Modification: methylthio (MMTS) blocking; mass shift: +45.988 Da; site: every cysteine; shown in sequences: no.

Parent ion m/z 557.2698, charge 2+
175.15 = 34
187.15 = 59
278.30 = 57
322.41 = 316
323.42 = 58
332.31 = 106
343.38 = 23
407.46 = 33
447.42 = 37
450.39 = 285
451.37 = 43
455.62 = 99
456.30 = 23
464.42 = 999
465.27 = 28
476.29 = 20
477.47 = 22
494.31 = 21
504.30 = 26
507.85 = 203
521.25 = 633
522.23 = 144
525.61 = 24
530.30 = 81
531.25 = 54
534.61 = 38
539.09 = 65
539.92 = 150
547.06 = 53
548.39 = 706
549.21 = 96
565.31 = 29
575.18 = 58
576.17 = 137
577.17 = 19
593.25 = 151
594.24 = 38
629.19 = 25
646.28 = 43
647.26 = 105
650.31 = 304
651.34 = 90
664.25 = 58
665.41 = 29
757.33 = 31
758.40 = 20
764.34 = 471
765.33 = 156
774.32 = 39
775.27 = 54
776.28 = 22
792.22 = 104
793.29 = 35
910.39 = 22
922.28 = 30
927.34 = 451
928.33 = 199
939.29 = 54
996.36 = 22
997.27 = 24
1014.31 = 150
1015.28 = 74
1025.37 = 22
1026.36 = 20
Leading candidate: VSYNEAQFR (secure)
Formula: C49H72N14O16
Theoretical neutral mass: 1112.5251 Da
Error: -0.0 ppm
Share of listed intensity explained: 85%
Bond coverage: 8 of 8
From protein: Transaldolase (BEMITA_LOCUS5308, A0A7S5HG88)
Location: 287-295
Taxon: Bemisia tabaci
Interpreted peaks: {"y1": 175.15, "b2": 187.15, "y2": 322.41, "b3-H2O": 332.31, "y3": 450.39, "y3 M+1": 451.37, "y7^2 or b4": 464.42, "y4-NH3": 504.30, "y8^2": 507.85, "y4": 521.25, "y4 M+1": 522.23, "parent-H2O^2": 548.39, "b5-H2O": 575.18, "b5-NH3": 576.17, "b5-NH3 M+1": 577.17, "b5": 593.25, "b5 M+1": 594.24, "b6-H2O": 646.28, "b6-NH3": 647.26, "y5": 650.31, "y5 M+1": 651.34, "b6": 664.25, "b6 M+1": 665.41, "y6": 764.34, "y6 M+1": 765.33, "b7-H2O": 774.32, "b7-NH3": 775.27, "b7-NH3 M+1": 776.28, "b7": 792.22, "b7 M+1": 793.29, "y7-NH3": 910.39, "b8-NH3": 922.28, "y7": 927.34, "y7 M+1": 928.33, "b8": 939.29, "y8-H2O": 996.36, "y8": 1014.31, "y8 M+1": 1015.28}

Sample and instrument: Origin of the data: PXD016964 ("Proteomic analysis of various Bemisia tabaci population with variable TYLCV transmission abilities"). Organism of origin: Bemisia tabaci. Sample details: material: whole adult insects; medium: cotton seedlings. Proteins were proteolysed with trypsin. Mass spectrometer used: LTQ Orbitrap Velos. Fragment m/z values are accurate only to about 0.5.